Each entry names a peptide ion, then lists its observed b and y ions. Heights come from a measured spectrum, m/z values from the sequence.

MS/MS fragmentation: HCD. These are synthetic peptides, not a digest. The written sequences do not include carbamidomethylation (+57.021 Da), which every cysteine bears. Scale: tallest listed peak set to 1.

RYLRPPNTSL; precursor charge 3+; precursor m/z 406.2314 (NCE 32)
543.296[0.340][b9^2]  499.780[0.550][b8^2]  449.261[0.970][y8^2]  392.235[0.070][b6^2]
343.708[0.600][b5^2]  320.172[0.100][b2]  295.182[0.180][b4^2]  219.134[0.210][y2]
132.102[1.000][y1]

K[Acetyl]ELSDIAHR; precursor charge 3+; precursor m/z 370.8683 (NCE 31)
811.442[0.010][y7]  698.358[0.390][y6]  615.298[0.120][b5]  611.326[0.180][y5]
500.271[0.040][b4]  496.299[0.270][y4]  413.239[0.180][b3]  406.225[0.010][y7^2]
383.215[1.000][y3]  349.683[0.080][y6^2]  312.178[0.420][y2]  306.167[0.020][y5^2]
300.155[0.370][b2]  248.653[0.070][y4^2]  192.111[0.080][y3^2]  175.119[0.430][y1]
156.593[0.130][y2^2]

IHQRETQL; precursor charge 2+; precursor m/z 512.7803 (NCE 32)
911.469[0.130][y7]  774.410[0.830][y6]  456.238[1.000][y7^2]  447.233[0.190][b7^2]
251.150[0.390][b2]  132.102[0.050][y1]

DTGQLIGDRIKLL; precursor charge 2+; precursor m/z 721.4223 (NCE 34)
1225.763[0.110][y11]  1197.659[0.120][b11]  1168.741[0.040][y10]  1069.564[0.060][b10]
1040.683[0.520][y9]  956.480[0.090][b9]  927.599[0.810][y8]  814.515[1.000][y7]
757.493[0.070][y6]  663.909[0.040][y12^2]  655.875[0.240][b12^2]  642.466[0.150][y5]
628.330[0.040][b6]  613.385[0.050][y11^2]  599.333[0.020][b11^2]  584.874[0.010][y10^2]
520.845[0.030][y9^2]  515.246[0.310][b5]  486.365[0.020][y4]  464.303[0.020][y8^2]
402.162[0.470][b4]  373.281[0.090][y3]  274.103[0.050][b3]  245.186[0.130][y2]
217.082[0.470][b2]  132.102[0.010][y1]

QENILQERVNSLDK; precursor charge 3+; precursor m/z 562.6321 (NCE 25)
779.415[0.060][y13^2]  770.392[0.010][b13^2]  714.894[0.250][y12^2]  657.872[0.120][y11^2]
601.330[1.000][y10^2]  544.788[0.390][y9^2]  480.759[0.110][y8^2]  416.238[0.030][y7^2]
262.140[0.030][y2]  258.108[0.040][b2]  147.113[0.040][y1]

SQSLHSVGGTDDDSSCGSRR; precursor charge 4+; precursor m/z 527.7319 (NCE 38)
846.853[0.090][y16^2]  809.368[0.090][y7]  778.324[0.790][y15^2]  734.808[0.330][y14^2]
685.273[0.860][y13^2]  656.763[0.140][y12^2]  640.305[0.020][b6]  635.304[0.020][y5]
628.252[0.080][y11^2]  577.728[0.280][y10^2]  564.905[0.160][y16^3]  553.273[0.040][b5]
520.215[0.610][y9^2]  475.274[0.040][y4]  462.701[0.680][y8^2]  405.188[1.000][y7^2]
361.672[0.080][y6^2]  320.656[0.020][b6^2]  318.156[0.040][y5^2]  303.130[0.060][b3]
277.140[0.020][b5^2]  216.098[0.300][b2]  175.119[0.230][y1]

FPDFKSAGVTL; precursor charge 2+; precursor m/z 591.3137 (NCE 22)
949.478[0.714][b9]  937.499[0.428][y9]  525.766[0.714][b10^2]  517.779[1.000][y10^2]
233.150[0.714][y2]

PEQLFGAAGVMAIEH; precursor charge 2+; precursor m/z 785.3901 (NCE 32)
1215.619[0.100][y12]  1102.535[0.280][y11]  955.467[0.310][y10]  871.431[0.070][b9]
827.408[0.160][y8]  756.371[0.190][y7]  743.372[0.060][b7]  672.335[0.070][b6]
615.314[0.070][b5]  600.281[0.170][y5]  469.241[0.230][y4]  468.245[0.260][b4]
398.203[0.180][y3]  355.161[1.000][b3]  285.119[0.280][y2]  227.103[0.540][b2]
156.077[0.700][y1]

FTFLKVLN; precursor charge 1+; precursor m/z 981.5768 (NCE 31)
849.523[0.330][b7]  736.439[1.000][b6]  637.371[0.170][b5]  586.392[0.060][y5]
509.276[0.310][b4]  473.308[0.210][y4]  396.192[0.460][b3]  249.123[0.130][b2]

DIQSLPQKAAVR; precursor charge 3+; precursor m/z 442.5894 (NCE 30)
969.584[0.020][y9]  882.552[0.040][y8]  769.468[0.550][y7]  672.415[0.120][y6]
549.325[0.120][y10^2]  544.357[0.260][y5]  485.296[0.090][y9^2]  444.209[0.010][b4]
441.780[0.080][y8^2]  416.262[0.030][y4]  385.238[1.000][y7^2]  357.177[0.030][b3]
345.224[0.010][y3]  336.711[0.020][y6^2]  229.118[0.120][b2]

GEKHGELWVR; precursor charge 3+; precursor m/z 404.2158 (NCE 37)
896.474[0.080][y7]  759.415[0.390][y6]  751.373[0.020][b7]  702.393[0.080][y5]
638.289[0.090][b6]  577.309[0.010][y9^2]  573.351[0.380][y4]  509.247[0.060][b5]
460.267[1.000][y3]  452.225[0.090][b4]  448.741[0.150][y7^2]  319.648[0.040][b6^2]
315.166[0.010][b3]  274.187[0.720][y2]  255.127[0.030][b5^2]  226.616[0.130][b4^2]
187.071[0.200][b2]  175.119[0.820][y1]

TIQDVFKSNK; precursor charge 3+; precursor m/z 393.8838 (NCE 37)
837.446[0.190][y7]  722.420[0.180][y6]  623.351[0.510][y5]  476.283[0.560][y4]
361.713[0.040][y6^2]  348.188[1.000][y3]  312.179[0.080][y5^2]  261.156[0.260][y2]
215.139[0.110][b2]  147.113[0.370][y1]

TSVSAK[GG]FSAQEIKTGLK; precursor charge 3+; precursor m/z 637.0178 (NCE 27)
1221.684[0.080][y11]  1074.615[0.070][y10]  987.583[0.040][y9]  916.546[0.050][y8]
904.499[0.100][y16^2]  860.983[0.400][y15^2]  835.431[0.010][b7]  811.449[1.000][y14^2]
788.488[0.070][y7]  767.933[0.250][y13^2]  732.414[0.230][y12^2]  688.362[0.030][b6]
659.445[0.050][y6]  611.346[0.120][y11^2]  546.361[0.050][y5]  537.811[0.040][y10^2]
494.295[0.030][y9^2]  458.777[0.020][y8^2]  418.266[0.040][y4]  375.187[0.030][b4]
317.218[0.020][y3]  288.155[0.030][b3]  189.087[0.170][b2]  159.113[0.040][y3^2]
147.113[0.040][y1]

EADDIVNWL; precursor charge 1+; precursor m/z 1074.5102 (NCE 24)
943.416[1.000][b8]  757.336[0.280][b7]  643.293[0.510][b6]  544.225[0.410][b5]
531.293[0.220][y4]  431.141[0.160][b4]